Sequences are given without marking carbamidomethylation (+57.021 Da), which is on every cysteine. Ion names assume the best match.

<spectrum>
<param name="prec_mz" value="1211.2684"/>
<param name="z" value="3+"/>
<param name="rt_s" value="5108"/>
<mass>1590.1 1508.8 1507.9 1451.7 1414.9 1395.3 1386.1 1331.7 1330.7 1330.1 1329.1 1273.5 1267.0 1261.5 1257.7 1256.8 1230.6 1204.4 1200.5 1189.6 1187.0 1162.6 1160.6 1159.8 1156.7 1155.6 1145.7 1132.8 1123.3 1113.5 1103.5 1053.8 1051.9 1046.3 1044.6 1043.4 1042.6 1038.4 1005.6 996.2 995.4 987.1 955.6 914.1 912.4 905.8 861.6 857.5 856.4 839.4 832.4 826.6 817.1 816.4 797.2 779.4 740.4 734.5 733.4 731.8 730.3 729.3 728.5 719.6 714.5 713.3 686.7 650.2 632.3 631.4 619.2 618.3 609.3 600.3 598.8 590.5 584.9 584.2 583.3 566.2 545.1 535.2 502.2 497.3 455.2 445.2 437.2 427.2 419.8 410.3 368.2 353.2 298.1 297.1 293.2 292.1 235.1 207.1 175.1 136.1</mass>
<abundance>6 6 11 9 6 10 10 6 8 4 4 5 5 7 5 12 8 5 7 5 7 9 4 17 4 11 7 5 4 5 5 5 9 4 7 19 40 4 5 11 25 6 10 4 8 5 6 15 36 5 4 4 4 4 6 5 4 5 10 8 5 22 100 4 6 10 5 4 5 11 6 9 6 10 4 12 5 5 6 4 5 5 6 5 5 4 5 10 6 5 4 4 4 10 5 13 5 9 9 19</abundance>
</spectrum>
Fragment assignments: 728.5 = y7, 1042.6 = y10, 856.4 = y8, 995.4 = y19²⁺, 729.3 = y7 M+1, 136.1 = Y immonium, 1043.4 = y10 M+1, 1159.8 = y22²⁺, 857.5 = y8 M+1, 292.1 = b3, 1256.8 = y12, 631.4 = y6, 1507.9 = y28²⁺, 1155.6 = y11, 955.6 = y9, 427.2 = a4 or y4-H2O, 713.3 = b6-H2O, 600.3 = b5-H2O, 175.1 = y1, 618.3 = b5, 1451.7 = y27²⁺, 207.1 = a2, 1051.9 = y20²⁺, 1414.9 = y14, 502.2 = y5, 632.3 = y6 M+1, 455.2 = b4, 1257.7 = y12 M+1, 437.2 = b4-H2O, 839.4 = y8-NH3, 235.1 = b2, 1156.7 = y11 M+1
Best candidate: SFGYYILENQVTDLPAKDYSATISVQPEGAQAR
Reliability: 0.99
Theoretical neutral mass: 3630.7842 Da
Error: -0.2 ppm
Bond coverage: 18 of 32
Neutral mass: 3630.783 Da

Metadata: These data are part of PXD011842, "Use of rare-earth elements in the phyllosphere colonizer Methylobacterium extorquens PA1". Origin (species): Methylorubrum extorquens PA1. Digestion: trypsin. Which instrument and fragmentation? Orbitrap Fusion and HCD. Fragment masses are of low resolution, good to about 0.5 m/z.